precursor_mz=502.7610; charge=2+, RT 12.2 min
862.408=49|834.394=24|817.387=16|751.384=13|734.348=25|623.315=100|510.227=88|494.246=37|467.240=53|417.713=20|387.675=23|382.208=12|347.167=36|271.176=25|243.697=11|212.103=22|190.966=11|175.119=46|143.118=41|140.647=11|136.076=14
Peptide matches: {"AVT(-18.01)QLYGDR": "good"}
Monoisotopic mass: 1003.5087 Da | Intensity explained: 81% | Bond coverage: 7 of 8 | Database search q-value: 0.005 | Protein match: Pyruvate:ferredoxin oxidoreductase (nifJ, A0A4P9C5U9) | Residues: 824-832 | Taxon: Eubacterium maltosivorans | Measured neutral mass: 1003.507 Da | Order not fixed by the main ion series: G7-D8
Assigned peaks:
m/z 175.119: y1
m/z 347.167: y3
m/z 510.227: y4
m/z 623.315: y5
m/z 751.384: y6
m/z 834.394: y7
m/z 417.713: y7 2+
m/z 467.240: y8 2+
m/z 382.208: b4
m/z 734.348: y6-NH3
m/z 817.387: y7-NH3
m/z 143.118: a2
m/z 494.246: p-NH3 2+
m/z 212.103: int. T(-18.01)Q
m/z 136.076: immonium Y

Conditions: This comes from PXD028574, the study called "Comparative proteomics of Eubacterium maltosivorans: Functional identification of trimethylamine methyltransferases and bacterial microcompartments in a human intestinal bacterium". Sampled organism(s): Eubacterium maltosivorans. The sample: material: cells; medium: basal medium with 2.5 g/L peptone and 2.5 g/L yeast extract; treatment: carnitine; dose: 20 mM; time: late exponential phase. Proteolytic enzyme: trypsin. The instrument was Orbitrap Exploris 480, and the fragmentation method was HCD.